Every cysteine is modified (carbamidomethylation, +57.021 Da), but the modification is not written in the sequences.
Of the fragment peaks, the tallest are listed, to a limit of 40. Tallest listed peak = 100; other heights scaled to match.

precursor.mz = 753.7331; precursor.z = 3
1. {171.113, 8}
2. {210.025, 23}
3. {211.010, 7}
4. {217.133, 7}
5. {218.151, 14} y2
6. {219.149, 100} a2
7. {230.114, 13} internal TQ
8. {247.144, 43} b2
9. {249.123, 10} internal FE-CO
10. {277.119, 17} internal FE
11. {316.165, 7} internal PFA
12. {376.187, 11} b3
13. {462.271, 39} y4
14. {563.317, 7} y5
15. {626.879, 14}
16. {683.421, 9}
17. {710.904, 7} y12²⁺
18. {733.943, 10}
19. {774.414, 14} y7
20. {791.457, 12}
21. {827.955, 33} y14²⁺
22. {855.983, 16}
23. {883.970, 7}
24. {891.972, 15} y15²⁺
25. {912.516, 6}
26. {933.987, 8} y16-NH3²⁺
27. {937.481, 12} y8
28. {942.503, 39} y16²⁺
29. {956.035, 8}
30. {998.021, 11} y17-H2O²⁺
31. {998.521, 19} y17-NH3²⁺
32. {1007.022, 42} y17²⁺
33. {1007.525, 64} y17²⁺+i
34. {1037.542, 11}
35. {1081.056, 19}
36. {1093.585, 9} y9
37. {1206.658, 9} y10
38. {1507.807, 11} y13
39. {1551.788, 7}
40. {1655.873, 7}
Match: VFETQFSTLLRYPNTPFAK
Posterior probability: 0.99
Competing matches: none close
Mods: none
Mass error: +1.7 ppm
Intensity explained: 76%
Cleavages seen: 13 of 18
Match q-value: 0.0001
Precursor neutral mass: 2258.177 Da
Stretches of unproven order: V1-F2, T8-L9, P13-N14, P16-F17, A18-K19

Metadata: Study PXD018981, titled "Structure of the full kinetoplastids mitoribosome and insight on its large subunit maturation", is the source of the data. The study covers Leishmania tarentolae and Trypanosoma cruzi cruzi. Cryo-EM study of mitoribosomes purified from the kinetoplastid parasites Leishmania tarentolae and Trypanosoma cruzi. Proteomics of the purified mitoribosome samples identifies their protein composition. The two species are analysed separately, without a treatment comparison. Digested with trypsin. Acquired on Q Exactive.